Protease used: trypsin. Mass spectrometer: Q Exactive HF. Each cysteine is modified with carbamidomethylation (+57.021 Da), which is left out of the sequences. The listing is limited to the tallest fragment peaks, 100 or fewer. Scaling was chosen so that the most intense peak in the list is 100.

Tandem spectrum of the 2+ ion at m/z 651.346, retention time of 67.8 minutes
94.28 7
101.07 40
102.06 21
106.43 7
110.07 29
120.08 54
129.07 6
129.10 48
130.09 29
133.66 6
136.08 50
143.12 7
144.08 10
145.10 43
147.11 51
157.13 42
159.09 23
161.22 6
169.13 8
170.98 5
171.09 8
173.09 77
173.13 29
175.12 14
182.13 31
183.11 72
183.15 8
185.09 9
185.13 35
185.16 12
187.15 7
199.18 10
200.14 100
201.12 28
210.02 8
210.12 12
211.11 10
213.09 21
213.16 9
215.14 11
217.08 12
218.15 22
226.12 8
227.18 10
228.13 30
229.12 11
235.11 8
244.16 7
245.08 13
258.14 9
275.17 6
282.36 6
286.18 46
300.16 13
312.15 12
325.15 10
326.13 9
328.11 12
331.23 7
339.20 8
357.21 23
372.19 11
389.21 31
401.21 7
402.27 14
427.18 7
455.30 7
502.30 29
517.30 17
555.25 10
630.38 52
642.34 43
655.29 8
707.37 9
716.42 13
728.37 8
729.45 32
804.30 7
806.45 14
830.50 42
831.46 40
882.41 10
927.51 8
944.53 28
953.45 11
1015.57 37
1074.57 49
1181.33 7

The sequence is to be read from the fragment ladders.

With a charge of 2+, the precursor at m/z 651.346 amounts to 1300.677 Da as a neutral molecule.

y series, read from the C-terminus, beginning at water plus a proton (19.018):
y1 147.11: +128.09 = K
y2 218.15: +71.04 = A
y3 331.23: +113.08 = L/I
y4 402.27: +71.04 = A
y5 517.30: +115.03 = D
y6 630.38: +113.08 = L/I
y7 729.45: +99.07 = V
y8 830.50: +101.05 = T
y10 1074.57: +244.07 = a gap, perhaps D + E, or M(+15.99) + P
Last y ion to MH+: 227.11 = a gap, perhaps L/I + N, or Q + V

Reading, N- to C-terminus: (227.11 Da)(244.07 Da)TVLDALAK (unresolved stretches are given as masses). Any L could be I.

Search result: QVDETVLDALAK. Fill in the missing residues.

QV weighs 227.127, for the gap of 227.11.
DE weighs 244.070, for the gap of 244.07.
Total: 1300.687 Da calculated, 1300.677 Da from the precursor.

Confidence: high, 90%
Marked peaks:
a1 101.07
imm. E 102.06
y1-H2O 129.10
y1-NH3 130.09
y1 147.11
a2 200.14
y2-NH3 201.12
b2-H2O 210.12
b2-NH3 211.11
y2 218.15
b2 228.13
internal-LDA 300.16
b3-H2O 325.15
b3-NH3 326.13
y3 331.23
y4 402.27
y5 517.30
b5-H2O 555.25
y6 630.38
precursor-H2O^2+ 642.34
b6-NH3 655.29
y7 729.45
y8 830.50
b8-H2O 882.41
b9-H2O 953.45
y10 1074.57